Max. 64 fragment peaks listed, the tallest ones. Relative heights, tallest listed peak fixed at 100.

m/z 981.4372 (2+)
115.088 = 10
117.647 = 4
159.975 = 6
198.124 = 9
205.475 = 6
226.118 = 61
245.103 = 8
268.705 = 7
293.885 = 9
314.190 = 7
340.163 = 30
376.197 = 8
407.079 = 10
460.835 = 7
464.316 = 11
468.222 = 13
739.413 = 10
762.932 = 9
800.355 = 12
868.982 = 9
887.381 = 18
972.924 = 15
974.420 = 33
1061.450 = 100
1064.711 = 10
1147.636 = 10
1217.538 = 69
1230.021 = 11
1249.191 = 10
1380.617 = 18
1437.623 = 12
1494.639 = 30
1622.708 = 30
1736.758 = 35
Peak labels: y4 at 376.20, y8 at 800.36, y9 at 887.38, y10 at 974.42, y11 at 1061.45, y13 at 1217.54, y14 at 1380.62, y15 at 1437.62, y16 at 1494.64, y17 at 1622.71, y18 at 1736.76, b2 at 226.12, b3 at 340.16, b4 at 468.22, a2 at 198.12, precursor-NH3 2+ at 972.92
Candidate peptides:
#1 PQNQGGYGVSSSSSSYGSGR - high, 99%
Elemental formula: C79H120N26O33
Precursor mass error: +4.5 ppm
Source protein: Heterogeneous nuclear ribonucleoprotein A1-like 2 (HNRNPA1L2, Q32P51)
Observed mass: 1960.860 Da

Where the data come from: Sample: Homo sapiens. The sample: strain: HEK293T; material: cells; method: Q Exactive, data-dependent MS/MS. The protein sample was treated with trypsin for digestion. Fragmentation by HCD.